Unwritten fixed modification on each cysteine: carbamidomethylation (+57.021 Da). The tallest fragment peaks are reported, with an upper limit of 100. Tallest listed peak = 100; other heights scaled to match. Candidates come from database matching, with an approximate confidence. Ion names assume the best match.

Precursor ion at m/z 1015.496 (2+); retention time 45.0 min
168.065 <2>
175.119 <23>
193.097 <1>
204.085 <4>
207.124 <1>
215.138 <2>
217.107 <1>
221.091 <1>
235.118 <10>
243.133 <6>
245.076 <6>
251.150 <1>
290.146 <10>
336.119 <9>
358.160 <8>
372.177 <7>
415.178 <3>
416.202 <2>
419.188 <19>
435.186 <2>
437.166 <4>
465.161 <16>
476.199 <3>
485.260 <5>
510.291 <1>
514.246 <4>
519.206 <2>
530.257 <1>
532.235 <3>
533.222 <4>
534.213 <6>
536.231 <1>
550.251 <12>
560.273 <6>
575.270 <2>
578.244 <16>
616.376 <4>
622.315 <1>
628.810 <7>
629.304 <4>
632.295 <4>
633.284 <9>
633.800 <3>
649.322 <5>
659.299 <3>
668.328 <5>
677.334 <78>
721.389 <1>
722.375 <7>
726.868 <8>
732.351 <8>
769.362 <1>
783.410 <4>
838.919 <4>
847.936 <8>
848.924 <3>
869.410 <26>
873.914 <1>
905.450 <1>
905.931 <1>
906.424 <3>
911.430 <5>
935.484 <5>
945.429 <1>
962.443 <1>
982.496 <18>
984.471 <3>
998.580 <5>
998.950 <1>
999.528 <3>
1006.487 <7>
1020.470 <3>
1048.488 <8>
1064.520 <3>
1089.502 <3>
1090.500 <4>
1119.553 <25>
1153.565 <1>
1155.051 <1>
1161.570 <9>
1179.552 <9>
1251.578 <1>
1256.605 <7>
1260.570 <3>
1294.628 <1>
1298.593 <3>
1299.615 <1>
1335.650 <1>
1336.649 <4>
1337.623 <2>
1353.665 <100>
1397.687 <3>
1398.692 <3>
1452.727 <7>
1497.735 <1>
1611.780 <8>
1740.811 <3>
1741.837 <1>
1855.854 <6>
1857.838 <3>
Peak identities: 175.12 is y1, 193.10 is a2, 207.12 is int. PH-CO, 215.14 is int. EL-CO, 221.09 is b2, 235.12 is int. PH, 243.13 is int. EL, 245.08 is int. DE, 251.15 is int. HI, 290.15 is y2, 336.12 is b3, 358.16 is int. DEL, 372.18 is int. PHH, 419.19 is y3, 437.17 is a4, 465.16 is b4, 485.26 is int. PHHI, 534.21 is y4, 550.25 is a5, 560.27 is y9^2+, 578.24 is b5, 628.81 is y10^2+, 633.28 is y5, 659.30 is b6-H2O, 668.33 is y11-H2O^2+, 677.33 is y11^2+, 721.39 is int. PHHIHV, 726.87 is y12^2+, 732.35 is y6, 783.41 is y13^2+, 838.92 is y14-H2O^2+, 847.94 is y14^2+, 869.41 is y7, 905.45 is y15^2+, 911.43 is b8, 982.50 is y8, 1006.49 is prec-H2O^2+, 1048.49 is b9, 1119.55 is y9, 1161.57 is b10, 1256.61 is y10, 1335.65 is y11-H2O, 1336.65 is y11-NH3, 1353.67 is y11, 1397.69 is b12, 1398.69 is b12 13C, 1452.73 is y12, 1611.78 is b14, 1740.81 is b15, 1855.85 is b16
Proposed peptides: {"GYDELVPHHIHVVDEDR": "90%"}
Modifications: none; Formula: C89H132N26O29; Calculated monoisotopic mass: 2028.9654 Da; Bond coverage: 15 of 16; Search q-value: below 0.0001; Measured neutral mass: 2028.977 Da; Stretches of unproven order: G1-Y2

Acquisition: Species: Nasonia vitripennis. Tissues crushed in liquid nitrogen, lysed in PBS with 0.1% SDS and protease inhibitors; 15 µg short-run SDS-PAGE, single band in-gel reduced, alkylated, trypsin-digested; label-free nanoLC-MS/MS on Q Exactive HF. The digestion used trypsin. The instrument was Q Exactive HF.